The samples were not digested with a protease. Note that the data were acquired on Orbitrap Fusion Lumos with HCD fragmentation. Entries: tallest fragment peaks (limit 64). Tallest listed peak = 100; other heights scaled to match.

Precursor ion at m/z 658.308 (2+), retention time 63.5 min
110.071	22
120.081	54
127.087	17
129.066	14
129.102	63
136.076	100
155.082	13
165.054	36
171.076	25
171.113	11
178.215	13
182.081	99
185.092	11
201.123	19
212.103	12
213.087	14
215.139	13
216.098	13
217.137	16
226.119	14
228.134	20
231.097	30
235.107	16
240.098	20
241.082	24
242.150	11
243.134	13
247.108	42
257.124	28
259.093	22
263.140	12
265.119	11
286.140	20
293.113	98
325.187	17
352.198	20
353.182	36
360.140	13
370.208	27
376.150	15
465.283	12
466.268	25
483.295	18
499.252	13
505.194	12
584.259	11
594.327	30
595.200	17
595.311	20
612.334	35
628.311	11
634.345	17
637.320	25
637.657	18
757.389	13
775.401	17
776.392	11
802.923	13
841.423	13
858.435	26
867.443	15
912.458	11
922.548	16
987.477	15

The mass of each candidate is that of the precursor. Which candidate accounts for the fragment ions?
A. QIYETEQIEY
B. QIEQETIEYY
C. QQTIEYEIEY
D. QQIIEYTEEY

Candidate D. Ion types: b and y; matched: 2 for A, 3 for B, 2 for C and 6 for D.

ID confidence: 99%
Annotation: imm Y = 136.08, y1 = 182.08, y2-H2O = 293.11, internal YT-H2O = 247.11, b3-NH3 = 353.18, b5 = 612.33, b5-H2O = 594.33, internal TE = 231.10, b2 = 257.12, b3 = 370.21, b7-H2O = 858.44, b4-NH3 = 466.27, internal EE-H2O = 241.08, internal EE = 259.09, b3-H2O = 352.20, b5-NH3 = 595.31, b2-NH3 = 240.10, b4 = 483.30, b6 = 775.40, b8-H2O = 987.48, internal TE-H2O = 213.09, b6-H2O = 757.39, internal TEE = 360.14, internal IE = 243.13, internal IE-CO = 215.14, b4-H2O = 465.28, internal YT = 265.12, internal QI = 242.15